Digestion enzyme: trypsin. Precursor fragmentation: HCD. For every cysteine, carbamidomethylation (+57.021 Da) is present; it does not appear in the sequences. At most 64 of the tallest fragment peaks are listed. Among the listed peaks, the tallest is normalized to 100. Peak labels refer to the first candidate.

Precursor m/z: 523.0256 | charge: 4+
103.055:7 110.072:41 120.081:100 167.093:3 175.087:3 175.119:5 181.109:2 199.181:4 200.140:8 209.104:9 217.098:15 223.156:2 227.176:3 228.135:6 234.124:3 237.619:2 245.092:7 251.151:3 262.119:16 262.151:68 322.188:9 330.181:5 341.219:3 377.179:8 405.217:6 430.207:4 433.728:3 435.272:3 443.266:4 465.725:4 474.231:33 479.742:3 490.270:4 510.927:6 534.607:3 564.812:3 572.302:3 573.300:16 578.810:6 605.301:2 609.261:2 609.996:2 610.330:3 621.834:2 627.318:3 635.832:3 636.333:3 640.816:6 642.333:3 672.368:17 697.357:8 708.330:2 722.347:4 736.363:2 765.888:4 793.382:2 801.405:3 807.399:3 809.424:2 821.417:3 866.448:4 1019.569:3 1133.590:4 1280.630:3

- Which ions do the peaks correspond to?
  110.07 is immonium H; 120.08 is immonium F; 175.12 is y1; 181.11 is int AH-CO; 199.18 is int LL-CO; 200.14 is int NL-CO; 209.10 is int AH; 223.16 is int HL-CO; 227.18 is int LL; 228.14 is int NL; 234.12 is a2; 237.62 is y4++; 245.09 is b2-NH3; 251.15 is int HL; 262.12 is b2; 262.15 is y2; 322.19 is int LAH; 341.22 is int NLL; 377.18 is y3; 405.22 is y7++; 433.73 is y8++; 435.27 is int LLAH; 474.23 is y4; 490.27 is y9++; 510.93 is y14+++; 534.61 is y15+++; 572.30 is y16+++; 573.30 is y5; 605.30 is y11++; 640.82 is y12++; 672.37 is y6; 697.36 is y13++; 765.89 is y14++; 801.41 is y15++; 809.42 is y7; 866.45 is y8; 1280.63 is y12

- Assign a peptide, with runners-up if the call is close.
  FNLLAHLADDLGHVVPN(deam)SR, secure, 99%